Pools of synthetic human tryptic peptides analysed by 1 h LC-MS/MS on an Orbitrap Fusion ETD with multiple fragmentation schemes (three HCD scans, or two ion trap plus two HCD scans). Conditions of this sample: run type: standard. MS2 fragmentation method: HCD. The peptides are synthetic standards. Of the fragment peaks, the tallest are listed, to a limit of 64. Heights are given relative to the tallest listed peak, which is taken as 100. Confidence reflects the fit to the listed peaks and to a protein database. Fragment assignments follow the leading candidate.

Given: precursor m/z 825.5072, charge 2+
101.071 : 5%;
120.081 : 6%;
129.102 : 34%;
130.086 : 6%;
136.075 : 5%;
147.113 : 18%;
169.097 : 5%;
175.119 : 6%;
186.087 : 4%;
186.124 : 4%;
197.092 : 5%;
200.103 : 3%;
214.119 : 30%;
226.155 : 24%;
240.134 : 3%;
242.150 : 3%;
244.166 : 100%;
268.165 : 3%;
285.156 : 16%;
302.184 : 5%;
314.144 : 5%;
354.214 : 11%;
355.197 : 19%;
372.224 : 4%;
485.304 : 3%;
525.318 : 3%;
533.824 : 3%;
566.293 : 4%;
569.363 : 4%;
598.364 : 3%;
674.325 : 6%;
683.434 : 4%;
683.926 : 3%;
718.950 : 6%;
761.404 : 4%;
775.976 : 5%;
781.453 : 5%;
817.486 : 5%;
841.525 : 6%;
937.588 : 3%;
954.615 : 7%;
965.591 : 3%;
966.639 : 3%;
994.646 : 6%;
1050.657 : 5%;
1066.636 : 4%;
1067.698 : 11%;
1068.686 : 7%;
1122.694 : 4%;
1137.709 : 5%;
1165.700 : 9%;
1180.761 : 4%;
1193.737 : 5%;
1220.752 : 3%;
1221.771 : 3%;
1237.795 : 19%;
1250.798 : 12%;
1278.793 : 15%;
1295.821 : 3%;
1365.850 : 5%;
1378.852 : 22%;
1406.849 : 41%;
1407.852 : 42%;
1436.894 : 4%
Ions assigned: 147.113 [y1 +K], 244.166 [y2 +P], 372.224 [y3 +Q], 485.304 [y4 +L], 841.525 [y7 +RTV], 954.615 [y8 +I], 1067.698 [y9 +L], 1237.795 [y11 +GL], 1365.850 [y12 +Q], 683.434 [y12++], 1436.894 [y13 +A], 718.950 [y13++], 775.976 [y14++ +N], 214.119 [b2 +VN], 285.156 [b3 +A], 965.591 [b9], 1066.636 [b10 +T], 533.824 [b10++], 1165.700 [b11 +V], 1278.793 [b12 +L], 1406.849 [b13 +Q], 129.102 [y1-H2O], 130.086 [y1-NH3], 226.155 [y2-H2O], 354.214 [y3-H2O], 355.197 [y3-NH3], 937.588 [y8-NH3], 1050.657 [y9-NH3], 197.092 [b2-NH3], 566.293 [b6-NH3], 186.124 [a2], 1137.709 [a11], 1250.798 [a12], 1378.852 [a13], 186.087 [NA internal], 200.103 [AQ internal], 242.150 [LQ internal], 314.144 [NAQ internal], 101.071 [imm. Q], 1407.852 [b13 isotope]
What it could be:
  VNAQGLLIRTVLQPK (prob. 99%)
Modifications: none
Formula: C74H132N22O20
Calculated mass: 1648.9988 Da
Mass error: +0.6 ppm
Cleavages seen: 13 of 14